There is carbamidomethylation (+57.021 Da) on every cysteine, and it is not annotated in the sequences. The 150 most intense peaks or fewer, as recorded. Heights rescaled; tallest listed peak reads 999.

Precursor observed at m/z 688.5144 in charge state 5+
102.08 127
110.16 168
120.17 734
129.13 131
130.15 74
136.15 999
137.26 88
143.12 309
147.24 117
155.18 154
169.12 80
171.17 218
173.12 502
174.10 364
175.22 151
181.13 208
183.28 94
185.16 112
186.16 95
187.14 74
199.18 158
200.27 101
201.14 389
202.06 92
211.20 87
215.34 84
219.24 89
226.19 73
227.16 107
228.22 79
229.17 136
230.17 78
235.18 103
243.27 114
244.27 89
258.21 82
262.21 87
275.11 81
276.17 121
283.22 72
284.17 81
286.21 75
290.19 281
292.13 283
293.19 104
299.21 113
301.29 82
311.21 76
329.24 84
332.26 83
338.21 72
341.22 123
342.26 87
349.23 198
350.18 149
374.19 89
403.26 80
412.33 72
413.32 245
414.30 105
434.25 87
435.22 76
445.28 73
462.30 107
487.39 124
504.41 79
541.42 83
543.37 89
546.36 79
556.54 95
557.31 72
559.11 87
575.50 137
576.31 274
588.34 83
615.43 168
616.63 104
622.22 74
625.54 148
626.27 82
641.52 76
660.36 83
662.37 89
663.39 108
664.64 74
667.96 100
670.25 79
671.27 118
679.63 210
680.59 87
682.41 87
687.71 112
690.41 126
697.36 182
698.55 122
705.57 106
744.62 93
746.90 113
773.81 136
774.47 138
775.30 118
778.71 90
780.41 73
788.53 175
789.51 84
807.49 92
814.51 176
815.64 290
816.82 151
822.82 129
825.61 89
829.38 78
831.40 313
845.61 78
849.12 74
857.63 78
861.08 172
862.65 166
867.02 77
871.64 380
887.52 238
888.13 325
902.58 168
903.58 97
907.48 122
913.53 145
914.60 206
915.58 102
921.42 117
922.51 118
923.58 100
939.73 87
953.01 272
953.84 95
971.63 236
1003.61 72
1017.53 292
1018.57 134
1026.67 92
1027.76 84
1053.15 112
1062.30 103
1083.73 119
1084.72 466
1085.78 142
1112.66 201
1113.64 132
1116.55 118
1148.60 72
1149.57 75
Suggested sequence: AENTM[Oxidation]WHETLHDQFGQYFAVDNVLYHEK, 0.99
PTMs: oxidation on M5
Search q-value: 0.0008
Order not shown by the fragments: A1-E2, N3-G15, F18-V20, V23-L24
Ion assignments: 110.16 is H immonium, 120.17 is F immonium, 136.15 is Y immonium, 147.24 is y1+, 173.12 is a2+, 201.14 is b2+, 276.17 is y2+, 413.32 is y3+, 546.36 is b5-NH3+, 576.31 is y4+, 788.53 is y6+, 789.51 is y6+ isotope, 902.58 is y7+, 903.58 is y7+ isotope, 907.48 is b15++, 971.63 is b16++, 1017.53 is y8+, 1018.57 is y8+ isotope, 1053.15 is b17++, 1116.55 is y9+ or b9+

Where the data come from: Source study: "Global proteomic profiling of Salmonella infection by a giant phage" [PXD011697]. Sample conditions: organism: Salmonella enterica serovar Typhimurium; material: cells; medium: M9CA medium with glucose. Peptides were generated by digestion with trypsin. The instrument used was Orbitrap Fusion Lumos. Fragment masses are of low resolution, good to about 0.5 m/z.